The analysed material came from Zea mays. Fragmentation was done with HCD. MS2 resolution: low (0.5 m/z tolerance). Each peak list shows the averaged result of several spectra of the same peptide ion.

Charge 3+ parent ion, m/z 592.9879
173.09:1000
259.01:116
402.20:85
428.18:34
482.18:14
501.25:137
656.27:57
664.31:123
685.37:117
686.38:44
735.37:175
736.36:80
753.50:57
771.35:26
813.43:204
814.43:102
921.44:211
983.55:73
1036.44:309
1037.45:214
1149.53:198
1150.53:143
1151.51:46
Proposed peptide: TVALDKLDGEAYVNIR
P(correct): 0.99
Alternatives: none in contention
Formula: C78H129N21O26
Theoretical neutral mass: 1775.9418 Da
Interpreted peaks: y_3 = 402.20; y_4 = 501.25; y_5 = 664.31; y_6 = 735.37; y_8 = 921.44; y_9 = 1036.44; y_10 = 1149.53; y_13 2+ = 753.50; b_5-H2O = 482.18; a_2 = 173.09; y_6 iso1 = 736.36; y_9 iso1 = 1037.45; y_10 iso1 = 1150.53